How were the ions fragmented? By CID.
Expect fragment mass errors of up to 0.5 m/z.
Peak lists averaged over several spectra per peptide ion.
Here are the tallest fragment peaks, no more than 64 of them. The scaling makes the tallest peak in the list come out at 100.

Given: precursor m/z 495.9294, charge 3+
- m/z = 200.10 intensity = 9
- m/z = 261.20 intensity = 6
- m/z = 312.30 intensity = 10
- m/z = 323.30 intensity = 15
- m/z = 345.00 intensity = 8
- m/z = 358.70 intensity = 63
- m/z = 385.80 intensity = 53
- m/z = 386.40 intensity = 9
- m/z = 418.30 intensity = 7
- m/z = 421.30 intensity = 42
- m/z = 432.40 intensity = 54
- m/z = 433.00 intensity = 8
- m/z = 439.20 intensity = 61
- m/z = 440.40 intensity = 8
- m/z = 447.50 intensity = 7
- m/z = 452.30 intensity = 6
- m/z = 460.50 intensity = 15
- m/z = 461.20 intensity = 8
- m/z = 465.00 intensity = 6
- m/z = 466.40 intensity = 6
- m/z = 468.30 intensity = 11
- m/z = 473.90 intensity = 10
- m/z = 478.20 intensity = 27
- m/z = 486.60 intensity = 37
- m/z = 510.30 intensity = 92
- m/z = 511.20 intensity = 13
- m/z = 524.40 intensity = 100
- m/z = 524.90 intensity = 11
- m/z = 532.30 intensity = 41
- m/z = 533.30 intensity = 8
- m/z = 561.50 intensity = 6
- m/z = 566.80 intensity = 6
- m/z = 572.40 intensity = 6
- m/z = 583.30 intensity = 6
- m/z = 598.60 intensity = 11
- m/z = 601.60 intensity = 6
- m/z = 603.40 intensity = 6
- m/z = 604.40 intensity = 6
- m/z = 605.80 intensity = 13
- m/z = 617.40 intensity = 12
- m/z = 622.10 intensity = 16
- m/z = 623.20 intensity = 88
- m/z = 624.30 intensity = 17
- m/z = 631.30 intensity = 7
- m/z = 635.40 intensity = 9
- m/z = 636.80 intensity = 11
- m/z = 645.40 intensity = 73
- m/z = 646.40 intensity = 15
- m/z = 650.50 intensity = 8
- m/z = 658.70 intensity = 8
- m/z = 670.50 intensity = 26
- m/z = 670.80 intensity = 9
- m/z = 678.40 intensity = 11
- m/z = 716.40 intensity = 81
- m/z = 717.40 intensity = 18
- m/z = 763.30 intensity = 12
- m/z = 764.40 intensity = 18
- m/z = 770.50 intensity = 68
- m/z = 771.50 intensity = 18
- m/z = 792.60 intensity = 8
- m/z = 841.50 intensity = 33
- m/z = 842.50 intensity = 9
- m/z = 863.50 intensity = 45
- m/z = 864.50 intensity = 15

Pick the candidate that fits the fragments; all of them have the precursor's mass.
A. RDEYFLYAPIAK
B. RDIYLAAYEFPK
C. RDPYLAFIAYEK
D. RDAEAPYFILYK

Candidate C.

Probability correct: 99%
Fragment matches: 312.30 -> y5++, 323.30 -> b5++, 358.70 -> b6++, 385.80 -> y6++, 421.30 -> y7++, 432.40 -> b7++, 439.20 -> y3, 440.40 -> y3 isotope, 510.30 -> y4, 511.20 -> y4 isotope, 524.40 -> b9++, 532.30 -> b4, 533.30 -> b4 isotope, 605.80 -> b10++, 617.40 -> a5, 623.20 -> y5, 624.30 -> y5 isotope, 645.40 -> b5, 646.40 -> b5 isotope, 670.50 -> b11++, 716.40 -> b6, 717.40 -> b6 isotope, 770.50 -> y6, 771.50 -> y6 isotope, 841.50 -> y7, 842.50 -> y7 isotope, 863.50 -> b7, 864.50 -> b7 isotope